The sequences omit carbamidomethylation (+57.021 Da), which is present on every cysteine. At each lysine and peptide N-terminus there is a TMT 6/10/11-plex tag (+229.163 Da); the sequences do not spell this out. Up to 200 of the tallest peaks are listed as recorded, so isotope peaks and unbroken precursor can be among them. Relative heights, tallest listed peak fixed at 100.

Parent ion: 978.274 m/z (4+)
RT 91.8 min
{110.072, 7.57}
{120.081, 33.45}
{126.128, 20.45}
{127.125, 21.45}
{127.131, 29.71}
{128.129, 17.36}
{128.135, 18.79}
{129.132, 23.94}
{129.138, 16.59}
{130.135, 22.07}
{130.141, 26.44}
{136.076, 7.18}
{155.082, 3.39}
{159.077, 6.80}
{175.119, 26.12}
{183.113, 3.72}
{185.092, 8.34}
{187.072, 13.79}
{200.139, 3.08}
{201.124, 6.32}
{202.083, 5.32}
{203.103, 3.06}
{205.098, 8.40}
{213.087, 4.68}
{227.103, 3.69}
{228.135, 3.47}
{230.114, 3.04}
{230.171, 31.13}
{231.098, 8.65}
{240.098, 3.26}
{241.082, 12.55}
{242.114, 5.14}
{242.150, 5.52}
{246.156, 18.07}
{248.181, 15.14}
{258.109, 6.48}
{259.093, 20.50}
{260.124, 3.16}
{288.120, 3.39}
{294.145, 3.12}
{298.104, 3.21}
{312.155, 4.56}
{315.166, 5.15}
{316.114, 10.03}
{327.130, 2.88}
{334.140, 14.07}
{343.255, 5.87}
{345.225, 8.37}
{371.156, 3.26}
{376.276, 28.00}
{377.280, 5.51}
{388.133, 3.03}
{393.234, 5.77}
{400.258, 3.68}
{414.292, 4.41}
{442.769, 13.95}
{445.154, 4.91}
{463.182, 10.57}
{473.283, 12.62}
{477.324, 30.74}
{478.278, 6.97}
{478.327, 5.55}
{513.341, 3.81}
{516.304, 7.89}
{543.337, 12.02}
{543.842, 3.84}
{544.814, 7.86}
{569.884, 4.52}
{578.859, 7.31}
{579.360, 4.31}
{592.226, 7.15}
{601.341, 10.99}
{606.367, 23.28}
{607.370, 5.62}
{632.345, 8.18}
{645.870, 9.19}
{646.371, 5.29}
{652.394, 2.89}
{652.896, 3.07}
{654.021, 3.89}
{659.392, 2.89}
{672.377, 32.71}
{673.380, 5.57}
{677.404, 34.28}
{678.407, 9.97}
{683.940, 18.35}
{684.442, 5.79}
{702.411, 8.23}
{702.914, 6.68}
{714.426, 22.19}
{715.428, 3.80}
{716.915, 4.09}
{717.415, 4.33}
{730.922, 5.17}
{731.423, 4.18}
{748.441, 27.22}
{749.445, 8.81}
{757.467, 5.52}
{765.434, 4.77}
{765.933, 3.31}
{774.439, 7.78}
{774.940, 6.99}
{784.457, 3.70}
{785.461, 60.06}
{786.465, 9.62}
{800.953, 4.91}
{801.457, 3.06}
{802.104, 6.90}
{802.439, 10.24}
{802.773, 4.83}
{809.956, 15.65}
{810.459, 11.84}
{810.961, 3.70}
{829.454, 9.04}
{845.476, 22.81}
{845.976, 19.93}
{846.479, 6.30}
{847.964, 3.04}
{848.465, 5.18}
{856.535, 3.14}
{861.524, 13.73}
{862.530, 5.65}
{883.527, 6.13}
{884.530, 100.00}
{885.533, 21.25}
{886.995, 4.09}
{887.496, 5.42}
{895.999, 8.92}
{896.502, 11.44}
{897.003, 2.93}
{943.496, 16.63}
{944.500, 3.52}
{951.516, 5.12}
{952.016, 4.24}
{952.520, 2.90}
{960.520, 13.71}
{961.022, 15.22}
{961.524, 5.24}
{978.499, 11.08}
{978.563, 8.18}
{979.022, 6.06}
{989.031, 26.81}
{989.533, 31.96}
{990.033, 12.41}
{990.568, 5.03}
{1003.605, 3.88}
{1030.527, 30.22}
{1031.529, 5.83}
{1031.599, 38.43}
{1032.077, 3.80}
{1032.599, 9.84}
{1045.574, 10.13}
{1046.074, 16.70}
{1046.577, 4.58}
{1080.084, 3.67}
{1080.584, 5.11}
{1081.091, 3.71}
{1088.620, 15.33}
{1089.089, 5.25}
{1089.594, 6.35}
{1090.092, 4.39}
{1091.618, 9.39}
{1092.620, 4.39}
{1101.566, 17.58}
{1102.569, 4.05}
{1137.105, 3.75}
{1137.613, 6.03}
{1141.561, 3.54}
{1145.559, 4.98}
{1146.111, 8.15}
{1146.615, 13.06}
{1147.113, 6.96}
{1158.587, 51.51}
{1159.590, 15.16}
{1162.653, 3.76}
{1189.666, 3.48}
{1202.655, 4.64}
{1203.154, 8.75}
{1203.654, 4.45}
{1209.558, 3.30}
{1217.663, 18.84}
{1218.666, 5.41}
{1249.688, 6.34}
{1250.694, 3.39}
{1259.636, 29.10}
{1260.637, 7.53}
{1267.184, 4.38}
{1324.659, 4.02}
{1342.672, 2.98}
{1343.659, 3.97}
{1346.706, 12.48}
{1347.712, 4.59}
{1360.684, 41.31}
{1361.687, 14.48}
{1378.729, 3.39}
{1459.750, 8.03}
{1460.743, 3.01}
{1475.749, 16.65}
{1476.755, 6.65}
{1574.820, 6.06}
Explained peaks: 376.276 [y1 +K] | 477.324 [y2 +T] | 606.367 [y3 +E] | 677.404 [y4 +A] | 748.441 [y5 +A] | 861.524 [y6 +L] | 990.568 [y7 +E] | 1091.618 [y8 +T] | 1162.653 [y9 +A] | 1249.688 [y10 +S] | 1378.729 [y11 +E] | 632.345 [b4] | 645.870 [b8²⁺] | 702.411 [b9²⁺ +L] | 730.922 [b10²⁺ +G] | 774.439 [b11²⁺ +S] | 809.956 [b12²⁺ +A] | 845.476 [b13²⁺ +A] | 895.999 [b14²⁺ +T] | 960.520 [b15²⁺ +E] | 989.031 [b16²⁺ +G] | 1045.574 [b17²⁺ +L] | 1089.089 [b18²⁺ +S] | 1146.111 [b19²⁺ +N] | 1202.655 [b20²⁺ +L] | 659.392 [y4-H2O] | 765.434 [b11-H2O²⁺] | 800.953 [b12-H2O²⁺] | 886.995 [b14-H2O²⁺] | 951.516 [b15-H2O²⁺] | 1080.084 [b18-H2O²⁺] | 1137.105 [b19-H2O²⁺] | 230.114 [internal SAA] | 242.114 [internal SAT-H2O] | 260.124 [internal SAT] | 288.120 [internal TEG] | 315.166 [internal LSN] | 230.171 [intact tag] | 126.128 [reporter ion] | 127.125 [reporter ion] | 127.131 [reporter ion] | 128.129 [reporter ion] | 128.135 [reporter ion] | 129.132 [reporter ion] | 129.138 [reporter ion] | 130.135 [reporter ion] | 130.141 [reporter ion] | 377.280 [y1 M+1] | 478.327 [y2 M+1] | 607.370 [y3 M+1] | 646.371 [b8²⁺ M+1] | 678.407 [y4 M+1] | 702.914 [b9²⁺ M+1] | 731.423 [b10²⁺ M+1] | 749.445 [y5 M+1] | 765.933 [b11-H2O²⁺ M+1] | 774.940 [b11²⁺ M+1] | 801.457 [b12-H2O²⁺ M+1] | 810.459 [b12²⁺ M+1] | 810.961 [b12²⁺ M+2] | 845.976 [b13²⁺ M+1] | 846.479 [b13²⁺ M+2] | 862.530 [y6 M+1] | 887.496 [b14-H2O²⁺ M+1] | 896.502 [b14²⁺ M+1] | 897.003 [b14²⁺ M+2] | 952.016 [b15-H2O²⁺ M+1] | 952.520 [b15-H2O²⁺ M+2] | 961.022 [b15²⁺ M+1] | 961.524 [b15²⁺ M+2] | 989.533 [b16²⁺ M+1] | 990.033 [b16²⁺ M+2] | 1046.074 [b17²⁺ M+1] | 1046.577 [b17²⁺ M+2] | 1080.584 [b18-H2O²⁺ M+1] | 1081.091 [b18-H2O²⁺ M+2] | 1089.594 [b18²⁺ M+1] | 1090.092 [b18²⁺ M+2] | 1092.620 [y8 M+1] | 1137.613 [b19-H2O²⁺ M+1] | 1146.615 [b19²⁺ M+1] | 1147.113 [b19²⁺ M+2] | 1203.154 [b20²⁺ M+1] | 1203.654 [b20²⁺ M+2] | 1250.694 [y10 M+1]
Assignment: SVTDKATELGSAATEGLSNLQESATELAAETK
Conf.: high, 99%
Explained intensity: 42% | Precursor neutral mass: 3909.067 Da | Order taken from the database: S1-D4, K5-E8
Apparently also in the isolation window: LAEEIVFGEEEVTTGASNDLQQVAR (3+, m/z 978.84): 175.119 [y1] | 246.156 [y2] | 345.225 [y3] | 414.292 [b2] | 473.283 [y4] | 543.337 [b3] | 601.341 [y5] | 672.377 [b4] | 714.426 [y6] | 785.461 [b5] | 829.454 [y7] | 884.530 [b6] | 943.496 [y8] | 1030.527 [y9] | 1031.599 [b7] | 1088.620 [b8] | 1101.566 [y10] | 1158.587 [y11] | 1217.663 [b9] | 1259.636 [y12] | 1346.706 [b10] | 1360.684 [y13] | 1459.750 [y14] | 1475.749 [b11] | 1574.820 [b12]

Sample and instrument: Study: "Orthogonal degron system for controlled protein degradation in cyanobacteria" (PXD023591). Organism of origin: Synechococcus elongatus PCC 7942 = FACHB-805. Conditions of this sample: strain: PCC 7942; method: TMT labelling, nanoLC-MS/MS Q Exactive HF-X, HCD DDA; mixed conditions: uninduced, 2 h induced, 4 h induced degron system (3 replicates each). The digest was prepared with trypsin.